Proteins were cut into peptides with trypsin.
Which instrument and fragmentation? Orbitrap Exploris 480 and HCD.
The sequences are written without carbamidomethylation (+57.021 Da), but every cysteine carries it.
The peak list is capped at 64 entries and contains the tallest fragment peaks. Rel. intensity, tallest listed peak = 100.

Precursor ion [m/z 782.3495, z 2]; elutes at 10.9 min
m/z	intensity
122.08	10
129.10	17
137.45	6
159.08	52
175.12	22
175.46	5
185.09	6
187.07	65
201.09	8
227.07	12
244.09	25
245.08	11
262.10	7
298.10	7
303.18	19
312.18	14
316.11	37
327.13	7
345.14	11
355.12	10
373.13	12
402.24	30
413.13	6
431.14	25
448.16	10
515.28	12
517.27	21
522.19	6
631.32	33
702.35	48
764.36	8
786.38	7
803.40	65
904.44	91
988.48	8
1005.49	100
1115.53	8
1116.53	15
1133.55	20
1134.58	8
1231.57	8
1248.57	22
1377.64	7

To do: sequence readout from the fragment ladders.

The 2+ precursor ion, m/z 782.3495, has neutral mass 1562.684 Da.

y ladder from the C-terminus, baseline water + proton = 19.018:
y1 175.12: +156.10 = R
y2 303.18: +128.06 = Q
y3 402.24: +99.06 = V
y4 517.27: +115.03 = D
y5 631.32: +114.05 = N
y6 702.35: +71.03 = A
y7 803.40: +101.05 = T
y8 904.44: +101.04 = T
y9 1005.49: +101.05 = T
y10 1133.55: +128.06 = Q
y11 1248.57: +115.02 = D
End of the y ladder to MH+: 315.12 = a gap that could be E + W

Stepping through the b ions from the N-terminus, beginning from a proton (1.007):
b(n) 187.07: +186.06 = a gap that could be W, or A + D, or E + G
b(n) 316.11: +129.04 = E
b(n) 431.14: +115.03 = D

Putting the steps together: {186.06}EDQTTTANDVQR. This is not a full sequence.

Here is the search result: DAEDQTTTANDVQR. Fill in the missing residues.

The gap of 186.06 is DA, calculated 186.064.
Whole peptide: calculated 1562.681 Da, measured 1562.684.

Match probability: 0.99
Assignments:
- y9, 1005.49
- y8, 904.44
- y7, 803.40
- b2, 187.07
- a2, 159.08
- y6, 702.35
- b3, 316.11
- y5, 631.32
- y3, 402.24
- int(DQ), 244.09
- b4, 431.14
- y1, 175.12
- y11, 1248.57
- y4, 517.27
- y10, 1133.55
- y2, 303.18
- y10-NH3, 1116.53
- int(EDQ), 373.13
- int(ED-H2O), 227.07
- int(DQT), 345.14
- int(ED), 245.08
- int(EDQ-H2O), 355.12
- int(AE), 201.09
- y10-H2O, 1115.53
- int(DQT-H2O), 327.13
- b3-H2O, 298.10
- b4-H2O, 413.13